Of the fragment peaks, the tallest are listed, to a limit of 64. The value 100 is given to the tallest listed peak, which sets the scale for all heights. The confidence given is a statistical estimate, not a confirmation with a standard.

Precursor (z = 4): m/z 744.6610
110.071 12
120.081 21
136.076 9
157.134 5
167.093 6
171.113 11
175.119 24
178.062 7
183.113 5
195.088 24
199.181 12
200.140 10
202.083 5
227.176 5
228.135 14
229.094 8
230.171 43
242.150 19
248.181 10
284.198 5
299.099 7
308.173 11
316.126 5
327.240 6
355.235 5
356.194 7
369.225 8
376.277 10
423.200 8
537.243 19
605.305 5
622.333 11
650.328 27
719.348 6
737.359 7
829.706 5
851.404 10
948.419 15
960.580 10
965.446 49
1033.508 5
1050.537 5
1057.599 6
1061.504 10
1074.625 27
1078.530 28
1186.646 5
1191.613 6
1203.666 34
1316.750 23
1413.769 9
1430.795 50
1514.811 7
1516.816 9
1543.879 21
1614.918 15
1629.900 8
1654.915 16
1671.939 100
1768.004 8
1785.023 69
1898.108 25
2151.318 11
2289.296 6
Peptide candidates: {"GHLDNISNNLLIGAINIENGK[TMT6plex]ANSVR": "very high, 99%"}
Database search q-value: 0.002 | Measured neutral mass: 2974.615 Da | Stretches of unproven order: G1-H2, G20-V25
Fragment annotation:
110.071 12 Imm-H
120.081 21 ?
136.076 9 ?
157.134 5 ?
167.093 6 a2
171.113 11 int. IG
175.119 24 y1
178.062 7 ?
183.113 5 ?
195.088 24 b2
199.181 12 int. LL-CO
200.140 10 int. NI-CO
202.083 5 int. SN
227.176 5 int. LL
228.135 14 int. NI
229.094 8 int. NN
230.171 43 intact tag
242.150 19 int. IGA
248.181 10 ?
284.198 5 int. LIG
299.099 7 ?
308.173 11 b3
316.126 5 int. SNN
327.240 6 ?
355.235 5 int. LIGA
356.194 7 int. GAIN
369.225 8 ?
376.277 10 ?
423.200 8 b4
537.243 19 b5
605.305 5 ?
622.333 11 a6
650.328 27 b6
719.348 6 b7-H2O
737.359 7 b7
829.706 5 ?
851.404 10 b8
948.419 15 b9-NH3
960.580 10 y7
965.446 49 b9
1033.508 5 ?
1050.537 5 a10
1057.599 6 y8-NH3
1061.504 10 b10-NH3
1074.625 27 y8
1078.530 28 b10
1186.646 5 y9-NH3
1191.613 6 b11
1203.666 34 y9
1316.750 23 y10
1413.769 9 y11-NH3
1430.795 50 y11
1514.811 7 ?
1516.816 9 ?
1543.879 21 y12
1614.918 15 y13
1629.900 8 ?
1654.915 16 y14-NH3
1671.939 100 y14
1768.004 8 y15-NH3
1785.023 69 y15
1898.108 25 y16
2151.318 11 ?
2289.296 6 ?

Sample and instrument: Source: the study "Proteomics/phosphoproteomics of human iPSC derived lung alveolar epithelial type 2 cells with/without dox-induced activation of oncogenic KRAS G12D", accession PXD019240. Organism of origin: Homo sapiens. The sample: strain: iPSC line with NKX2-1 GFP and SFTPC tdTomato reporters; material: iPSC-derived alveolar epithelial type 2 cells; genotype: doxycycline-inducible KRAS G12D in AAVS1; extract: whole proteome; tmt mix: doxycycline vs vehicle. Digestion was done with trypsin. Which instrument? Q Exactive HF-X. Where isotope peaks gave a fragment's charge, it was converted to its singly charged m/z.